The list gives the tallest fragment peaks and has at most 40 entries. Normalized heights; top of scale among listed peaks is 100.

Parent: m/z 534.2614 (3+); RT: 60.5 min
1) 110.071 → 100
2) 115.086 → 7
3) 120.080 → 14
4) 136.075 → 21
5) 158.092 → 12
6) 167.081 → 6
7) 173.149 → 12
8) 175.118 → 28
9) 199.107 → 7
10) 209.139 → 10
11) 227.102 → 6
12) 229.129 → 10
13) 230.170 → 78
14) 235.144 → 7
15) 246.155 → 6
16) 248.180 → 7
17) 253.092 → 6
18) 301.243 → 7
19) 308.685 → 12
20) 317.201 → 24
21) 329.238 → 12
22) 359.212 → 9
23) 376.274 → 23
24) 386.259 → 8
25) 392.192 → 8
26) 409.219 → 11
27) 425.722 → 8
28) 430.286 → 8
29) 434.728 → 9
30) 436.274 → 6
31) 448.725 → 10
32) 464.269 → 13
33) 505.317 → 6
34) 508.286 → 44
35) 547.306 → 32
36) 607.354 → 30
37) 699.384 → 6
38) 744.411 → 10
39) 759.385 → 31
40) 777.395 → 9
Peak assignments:
mz,ion
110.071,imm H
120.080,imm F
136.075,imm Y
158.092,y1-NH3
175.118,y1
229.129,y2-NH3
230.170,tag ion
246.155,y2
253.092,internal DH
317.201,b1
392.192,y3-NH3
409.219,y3
436.274,a2
448.725,b6-H3PO4^2+
464.269,b2
508.286,y4
547.306,b3-H3PO4
607.354,y5
744.411,y6
759.385,b5-H3PO4
First choice: [TMT6plex]-SFT[Phospho]PDHVVYAR (confidence 99%)
Mods: a TMT 6/10/11-plex tag on the N-terminus and phosphorylation on T3; Formula: C67[13C]4H107N17[15N]O22P; Theoretical neutral mass: 1599.7649 Da; Precursor mass error: -1.6 ppm; Matched intensity: 73%; Neutral mass: 1599.762 Da

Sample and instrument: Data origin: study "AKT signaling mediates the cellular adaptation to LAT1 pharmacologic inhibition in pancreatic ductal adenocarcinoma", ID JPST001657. The sample originates from Homo sapiens. For digestion, trypsin was used. The mass spectrometer was Q Exactive.